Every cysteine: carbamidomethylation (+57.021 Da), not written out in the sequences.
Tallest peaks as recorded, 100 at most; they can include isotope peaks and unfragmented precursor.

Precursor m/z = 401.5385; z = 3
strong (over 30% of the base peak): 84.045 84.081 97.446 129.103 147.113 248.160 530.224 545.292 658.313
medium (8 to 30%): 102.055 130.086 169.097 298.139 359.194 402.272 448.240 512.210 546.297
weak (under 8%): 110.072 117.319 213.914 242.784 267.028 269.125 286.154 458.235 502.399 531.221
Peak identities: 147.113 (y1 +K), 248.160 (y2 +T), 448.240 (y4 +AE), 545.292 (y5 +P), 286.154 (b2 +ER), 530.224 (b4 +ED), 658.313 (b5 +K), 129.103 (y1-H2O), 130.086 (y1-NH3), 359.194 (y3-H2O), 269.125 (b2-NH3), 512.210 (b4-H2O), 102.055 (a1), 169.097 (internal PA), 298.139 (internal PAE), 84.045 (Imm-E-H2O), 84.081 (Imm-K-NH3), 546.297 (y5 13C)
ID: EREDKPAETK (confidence 99%)
Mass error: -0.2 ppm
Backbone bonds with an ion: 6 of 9
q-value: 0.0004
Protein: LIM domain and actin-binding protein 1 (Lima1, Q9ERG0)
Protein positions: 515-524
Organism: Mus musculus
Precursor neutral mass: 1201.594 Da

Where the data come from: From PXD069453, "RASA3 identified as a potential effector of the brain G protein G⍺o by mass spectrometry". organism=Mus musculus. The sample: material: whole brain lysate immunoprecipitate; treatment: control IgG IP; extract: gel plug in-gel tryptic digest. Digested with trypsin. The instrument was Q Exactive Plus, and the fragmentation method was HCD.